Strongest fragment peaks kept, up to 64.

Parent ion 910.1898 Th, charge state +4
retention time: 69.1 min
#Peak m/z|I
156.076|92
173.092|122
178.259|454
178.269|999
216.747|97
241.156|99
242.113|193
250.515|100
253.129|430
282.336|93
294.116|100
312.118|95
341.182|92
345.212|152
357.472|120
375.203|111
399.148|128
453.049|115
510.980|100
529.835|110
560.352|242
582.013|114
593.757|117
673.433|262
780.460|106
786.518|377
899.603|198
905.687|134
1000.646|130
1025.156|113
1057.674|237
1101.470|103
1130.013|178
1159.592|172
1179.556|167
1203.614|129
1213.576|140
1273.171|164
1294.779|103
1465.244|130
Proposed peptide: EAESC(+57.02)DC(+57.02)LQGFQLTHSLGGGTGSGMGTLLISK(+57.02)IR
Match probability: 20%
Also possible: EAESC(+57.02)DC(+57.02)LQGFQLTHSLGGGTGSGMGTLLLSK(+57.02)IR, 20%
Measured neutral mass: 3636.730 Da
Peak assignments (first sequence):
ion	m/z
y4	560.352
y5	673.433
y6	786.518
y7	899.603
y8	1000.646
y9	1057.674
y25^2+	1273.171
y28-NH3^2+	1465.244
b3-H2O	312.118
b4-H2O	399.148
a2	173.092
p-H2O^4+	905.687

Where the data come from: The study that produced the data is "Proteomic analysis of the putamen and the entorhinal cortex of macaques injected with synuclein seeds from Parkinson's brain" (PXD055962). For digestion, trypsin was used. Run on Orbitrap Fusion Lumos, fragmented with HCD.